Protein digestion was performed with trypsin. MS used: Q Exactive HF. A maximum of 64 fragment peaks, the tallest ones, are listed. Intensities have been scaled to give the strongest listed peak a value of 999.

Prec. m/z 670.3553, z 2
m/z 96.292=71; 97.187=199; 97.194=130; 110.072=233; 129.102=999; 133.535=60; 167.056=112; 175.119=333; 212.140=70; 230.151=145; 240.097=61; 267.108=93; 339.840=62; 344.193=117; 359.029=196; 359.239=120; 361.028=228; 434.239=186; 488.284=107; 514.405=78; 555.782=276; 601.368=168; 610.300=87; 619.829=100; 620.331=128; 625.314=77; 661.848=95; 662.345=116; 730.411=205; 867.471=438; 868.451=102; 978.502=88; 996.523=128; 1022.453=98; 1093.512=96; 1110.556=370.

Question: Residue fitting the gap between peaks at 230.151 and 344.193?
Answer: Measured gap 114.042 versus residue mass 114.043: a match to asparagine (N).

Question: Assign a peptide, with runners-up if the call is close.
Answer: TKNEHELEAIR
Chance of being right: 99%

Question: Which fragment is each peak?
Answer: 110.072 imm(H); 175.119 y1; 212.140 b2-H2O; 230.151 b2; 267.108 internal EH; 344.193 b3; 359.239 y3; 434.239 y7²⁺; 488.284 y4; 555.782 y9²⁺; 601.368 y5; 610.300 b5; 619.829 y10²⁺; 620.331 y10²⁺ M+1; 730.411 y6; 867.471 y7; 978.502 y8-H2O; 1110.556 y9

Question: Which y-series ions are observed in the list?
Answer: y1, y3, y4, y5, y6, y7, y9 and y10.